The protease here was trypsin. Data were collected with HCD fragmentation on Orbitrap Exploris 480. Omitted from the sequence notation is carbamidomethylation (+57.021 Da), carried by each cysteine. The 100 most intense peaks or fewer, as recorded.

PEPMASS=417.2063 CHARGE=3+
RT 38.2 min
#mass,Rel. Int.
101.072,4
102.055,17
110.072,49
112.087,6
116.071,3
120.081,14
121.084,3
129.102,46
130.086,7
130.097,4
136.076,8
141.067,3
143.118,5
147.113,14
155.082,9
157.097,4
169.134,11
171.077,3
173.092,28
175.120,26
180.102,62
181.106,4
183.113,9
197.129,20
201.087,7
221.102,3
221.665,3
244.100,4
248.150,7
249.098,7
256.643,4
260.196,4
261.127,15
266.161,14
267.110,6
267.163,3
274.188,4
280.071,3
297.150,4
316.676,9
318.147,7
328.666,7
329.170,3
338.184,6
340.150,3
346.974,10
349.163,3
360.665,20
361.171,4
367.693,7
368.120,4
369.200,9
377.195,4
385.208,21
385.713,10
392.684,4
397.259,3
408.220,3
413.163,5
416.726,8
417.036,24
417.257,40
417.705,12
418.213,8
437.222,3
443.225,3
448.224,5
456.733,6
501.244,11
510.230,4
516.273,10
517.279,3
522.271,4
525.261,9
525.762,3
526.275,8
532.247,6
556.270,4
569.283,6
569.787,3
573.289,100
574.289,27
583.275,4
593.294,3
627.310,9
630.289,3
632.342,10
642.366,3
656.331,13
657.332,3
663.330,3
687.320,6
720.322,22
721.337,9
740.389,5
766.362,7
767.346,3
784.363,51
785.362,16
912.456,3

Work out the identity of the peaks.
175.120 y1 +R | 338.184 y2 +Y | 501.244 y3 +Y | 630.289 y4 +E | 687.320 y5 +G | 784.363 y6 +P | 392.684 y6++ | 912.456 y7 +K | 456.733 y7++ | 525.261 y8++ +H | 201.087 b2 +AE | 766.362 y6-H2O | 767.346 y6-NH3 | 448.224 b4-H2O | 173.092 a2 | 102.055 immonium E | 110.072 immonium H | 112.087 immonium R-NH3 | 136.076 immonium Y | 525.762 y8++ iso1 | 785.362 y6 iso1

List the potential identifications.
AEHKPGEYYR
Probability correct: 0.99

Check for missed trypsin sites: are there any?
Zero missed sites.

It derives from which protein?
Substrate-binding component of ABC transporter (pRL90249, Q1M8I2, Rhizobium johnstonii), residues 205 to 214 (shared; other genes: 14).